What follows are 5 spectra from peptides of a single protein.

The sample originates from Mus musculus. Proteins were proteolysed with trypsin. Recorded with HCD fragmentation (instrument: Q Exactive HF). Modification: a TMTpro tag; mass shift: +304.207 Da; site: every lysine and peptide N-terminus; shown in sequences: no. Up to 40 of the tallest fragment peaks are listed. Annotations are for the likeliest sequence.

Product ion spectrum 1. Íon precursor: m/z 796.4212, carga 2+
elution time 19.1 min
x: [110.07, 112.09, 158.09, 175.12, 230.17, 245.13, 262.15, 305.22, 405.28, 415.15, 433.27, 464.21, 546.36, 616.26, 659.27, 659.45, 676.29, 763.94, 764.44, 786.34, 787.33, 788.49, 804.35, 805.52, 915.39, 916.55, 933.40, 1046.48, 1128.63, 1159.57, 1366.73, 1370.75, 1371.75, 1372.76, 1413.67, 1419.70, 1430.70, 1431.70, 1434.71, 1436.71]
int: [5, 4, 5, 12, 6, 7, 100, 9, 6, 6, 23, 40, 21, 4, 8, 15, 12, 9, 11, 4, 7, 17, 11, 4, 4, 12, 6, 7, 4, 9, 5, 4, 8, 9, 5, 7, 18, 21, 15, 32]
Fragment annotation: 175.12 y(1) +R | 262.15 y(2) +S | 464.21 y(4) +SD | 676.29 y(6) +PD | 804.35 y(7) +Q | 933.40 y(8) +E | 1046.48 y(9) +L | 1159.57 y(10) +L | 433.27 b(1) +Q | 546.36 b(2) +L | 659.45 b(3) +L | 788.49 b(4) +E | 916.55 b(5) +Q | 1128.63 b(7) +PD | 158.09 y(1)-17 | 245.13 y(2)-17 | 659.27 y(6)-17 | 786.34 y(7)-18 | 787.33 y(7)-17 | 915.39 y(8)-18 | 405.28 a(1) | 415.15 int(PDSD) | 112.09 immonium R-17 | 305.22 intact tag
Peptide call: QLLEQPDSDSR
P(correct): 99%

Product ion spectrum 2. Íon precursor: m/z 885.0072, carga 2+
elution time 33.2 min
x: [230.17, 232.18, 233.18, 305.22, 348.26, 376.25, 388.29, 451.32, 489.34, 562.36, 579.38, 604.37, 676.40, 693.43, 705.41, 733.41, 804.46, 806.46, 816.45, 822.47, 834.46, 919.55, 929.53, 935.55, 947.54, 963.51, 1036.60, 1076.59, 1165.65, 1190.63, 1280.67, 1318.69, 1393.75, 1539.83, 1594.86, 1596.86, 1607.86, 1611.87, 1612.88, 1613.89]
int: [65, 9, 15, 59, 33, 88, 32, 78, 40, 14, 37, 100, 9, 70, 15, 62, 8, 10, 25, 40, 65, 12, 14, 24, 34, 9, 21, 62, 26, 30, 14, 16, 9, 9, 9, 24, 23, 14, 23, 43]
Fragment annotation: 451.32 y(1) +K | 579.38 y(2) +Q | 693.43 y(3) +N | 822.47 y(4) +E | 935.55 y(5) +L | 1036.60 y(6) +T | 1165.65 y(7) +E | 1280.67 y(8) +D | 1393.75 y(9) +L | 376.25 b(1) +A | 489.34 b(2) +L | 604.37 b(3) +D | 733.41 b(4) +E | 834.46 b(5) +T | 947.54 b(6) +L | 1076.59 b(7) +E | 1190.63 b(8) +N | 1318.69 b(9) +Q | 562.36 y(2)-17 | 676.40 y(3)-17 | 804.46 y(4)-18 | 816.45 b(5)-18 | 929.53 b(6)-18 | 348.26 a(1) | 705.41 a(4) | 806.46 a(5) | 919.55 a(6) | 305.22 intact tag
Peptide call: ALDETLENQK
P(correct): 99%

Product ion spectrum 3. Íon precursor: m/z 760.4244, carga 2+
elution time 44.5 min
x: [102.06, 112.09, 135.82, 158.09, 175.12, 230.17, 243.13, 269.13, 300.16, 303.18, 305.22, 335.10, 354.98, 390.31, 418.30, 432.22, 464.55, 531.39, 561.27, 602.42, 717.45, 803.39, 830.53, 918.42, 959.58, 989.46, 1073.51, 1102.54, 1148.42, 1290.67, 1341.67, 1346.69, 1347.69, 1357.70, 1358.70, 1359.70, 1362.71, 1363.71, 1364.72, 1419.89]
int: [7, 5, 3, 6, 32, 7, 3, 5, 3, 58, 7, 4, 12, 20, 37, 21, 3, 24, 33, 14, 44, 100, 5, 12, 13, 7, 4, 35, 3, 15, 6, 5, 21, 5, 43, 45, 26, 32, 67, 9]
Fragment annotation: 175.12 y(1) +R | 303.18 y(2) +Q | 432.22 y(3) +E | 561.27 y(4) +E | 803.39 y(6) +LE | 918.42 y(7) +D | 989.46 y(8) +A | 1102.54 y(9) +I | 418.30 b(1) +I | 531.39 b(2) +I | 602.42 b(3) +A | 717.45 b(4) +D | 830.53 b(5) +L | 959.58 b(6) +E | 158.09 y(1)-17 | 390.31 a(1) | 243.13 int(LE) | 300.16 int(IAD) | 102.06 immonium E | 112.09 immonium R-17 | 305.22 intact tag
Peptide call: IIADLEEEQR
P(correct): 99%

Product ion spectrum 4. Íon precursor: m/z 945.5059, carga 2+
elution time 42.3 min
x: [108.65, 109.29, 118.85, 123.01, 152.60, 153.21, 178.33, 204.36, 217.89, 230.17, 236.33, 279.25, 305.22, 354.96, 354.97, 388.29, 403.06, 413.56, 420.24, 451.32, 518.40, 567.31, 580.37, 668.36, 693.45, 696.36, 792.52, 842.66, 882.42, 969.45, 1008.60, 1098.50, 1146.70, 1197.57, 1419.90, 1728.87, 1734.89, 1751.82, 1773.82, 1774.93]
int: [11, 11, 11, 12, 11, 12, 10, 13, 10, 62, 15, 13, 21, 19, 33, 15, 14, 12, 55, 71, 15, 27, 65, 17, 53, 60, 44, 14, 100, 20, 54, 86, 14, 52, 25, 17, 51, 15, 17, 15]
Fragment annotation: 451.32 y(1) +K | 580.37 y(2) +E | 693.45 y(3) +I | 792.52 y(4) +V | 1008.60 y(6) +SE | 420.24 b(1) +D | 567.31 b(2) +F | 696.36 b(3) +E | 882.42 b(5) +AD | 969.45 b(6) +S | 1098.50 b(7) +E | 1197.57 b(8) +V | 668.36 a(3) | 305.22 intact tag
Peptide call: DFEADSEVIEK
P(correct): 99%

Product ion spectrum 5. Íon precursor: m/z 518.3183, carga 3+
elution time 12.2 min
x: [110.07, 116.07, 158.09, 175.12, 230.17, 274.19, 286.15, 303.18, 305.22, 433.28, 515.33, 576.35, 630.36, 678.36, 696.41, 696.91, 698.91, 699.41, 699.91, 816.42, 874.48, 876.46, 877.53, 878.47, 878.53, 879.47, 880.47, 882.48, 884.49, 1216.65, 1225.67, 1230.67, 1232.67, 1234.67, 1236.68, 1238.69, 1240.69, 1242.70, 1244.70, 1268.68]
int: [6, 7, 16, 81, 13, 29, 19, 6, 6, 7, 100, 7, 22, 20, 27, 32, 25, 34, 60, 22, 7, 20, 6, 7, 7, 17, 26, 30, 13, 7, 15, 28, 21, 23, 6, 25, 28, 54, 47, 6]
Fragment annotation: 175.12 y(1) +R | 303.18 y(2) +Q | 515.33 y(4) +LV | 630.36 y(5) +D | 816.42 y(7) +GE | 576.35 b(5)^2 | 158.09 y(1)-17 | 286.15 y(2)-17 | 305.22 intact tag
Peptide call: KGEDLVQR
P(correct): 99%

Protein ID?
Utrophin (Utrn, E9Q6R7).